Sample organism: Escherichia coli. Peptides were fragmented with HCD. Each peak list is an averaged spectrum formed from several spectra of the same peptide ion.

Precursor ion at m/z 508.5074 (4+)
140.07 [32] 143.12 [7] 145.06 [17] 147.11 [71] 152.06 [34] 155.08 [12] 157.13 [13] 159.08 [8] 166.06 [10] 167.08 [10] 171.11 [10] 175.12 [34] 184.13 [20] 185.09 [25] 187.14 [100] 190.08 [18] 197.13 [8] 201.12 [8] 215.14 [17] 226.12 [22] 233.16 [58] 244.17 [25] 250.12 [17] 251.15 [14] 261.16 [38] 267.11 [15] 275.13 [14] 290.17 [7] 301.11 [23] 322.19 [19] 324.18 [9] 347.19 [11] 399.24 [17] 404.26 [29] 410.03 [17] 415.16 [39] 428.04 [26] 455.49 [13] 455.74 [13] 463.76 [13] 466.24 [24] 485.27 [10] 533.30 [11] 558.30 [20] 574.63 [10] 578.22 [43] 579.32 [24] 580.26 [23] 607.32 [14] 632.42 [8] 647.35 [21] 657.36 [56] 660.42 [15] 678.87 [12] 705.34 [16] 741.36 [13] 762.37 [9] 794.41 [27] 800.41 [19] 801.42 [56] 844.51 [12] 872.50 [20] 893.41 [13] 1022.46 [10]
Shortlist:
1) E[-18.0106]TPLRPPVHEMDNETRK - very strong
Mods: cyclisation to pyroglutamate on E1 | Chemical formula: C86H139N27O28S | Matched intensity: 24% | Organism: Escherichia coli | Stretches of unproven order: E1-T2, L4-R5, P6-V8, T15-R16
Ion assignments:
  147.11 y1
  404.26 y3
  533.30 y4
  647.35 y5
  324.18 y5++
  762.37 y6
  893.41 y7
  1022.46 y8
  580.26 y9++
  574.63 y14+++
  455.49 y15++++
  579.32 b5
  290.17 b5++
  872.50 b8
  185.09 a2
  844.51 a8
  660.42 internal-PLRPPV
  455.74 y15++++ isotope